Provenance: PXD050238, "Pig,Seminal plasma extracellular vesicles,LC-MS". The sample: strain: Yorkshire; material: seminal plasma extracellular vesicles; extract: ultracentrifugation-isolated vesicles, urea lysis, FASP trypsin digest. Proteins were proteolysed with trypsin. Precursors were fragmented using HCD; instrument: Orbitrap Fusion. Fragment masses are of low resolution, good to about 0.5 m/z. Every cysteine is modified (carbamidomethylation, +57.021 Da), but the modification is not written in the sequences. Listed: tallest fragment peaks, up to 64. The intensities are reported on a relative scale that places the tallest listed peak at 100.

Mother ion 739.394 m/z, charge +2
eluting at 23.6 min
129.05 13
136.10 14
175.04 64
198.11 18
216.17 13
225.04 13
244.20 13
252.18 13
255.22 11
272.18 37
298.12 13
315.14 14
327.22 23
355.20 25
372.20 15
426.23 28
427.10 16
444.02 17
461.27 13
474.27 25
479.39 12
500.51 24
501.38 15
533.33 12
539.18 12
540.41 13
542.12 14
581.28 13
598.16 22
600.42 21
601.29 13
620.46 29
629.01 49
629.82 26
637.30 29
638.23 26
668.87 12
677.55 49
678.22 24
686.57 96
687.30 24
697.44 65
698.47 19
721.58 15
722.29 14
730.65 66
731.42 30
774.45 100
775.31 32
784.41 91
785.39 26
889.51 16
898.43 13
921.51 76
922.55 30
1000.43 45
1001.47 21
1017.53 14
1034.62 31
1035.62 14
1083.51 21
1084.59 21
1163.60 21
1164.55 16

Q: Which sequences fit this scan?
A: QSVELHSPQSLPR
Reliability: 0.99
Also possible: none

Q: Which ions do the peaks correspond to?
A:
| m/z | ion |
|---|---|
| 175.04 | y(1) |
| 198.11 | b(2)-H2O |
| 216.17 | b(2) |
| 272.18 | y(2) |
| 298.12 | b(3)-NH3 |
| 315.14 | b(3) |
| 426.23 | b(4)-H2O |
| 461.27 | y(8)++ |
| 600.42 | y(5) |
| 697.44 | y(6) |
| 698.47 | y(6) isotope |
| 730.65 | p-H2O++ |
| 784.41 | y(7) |
| 785.39 | y(7) isotope |
| 921.51 | y(8) |
| 922.55 | y(8) isotope |
| 1017.53 | y(9)-NH3 |
| 1034.62 | y(9) |
| 1035.62 | y(9) isotope |
| 1163.60 | y(10) |
| 1164.55 | y(10) isotope |

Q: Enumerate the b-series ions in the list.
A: b2 and b3.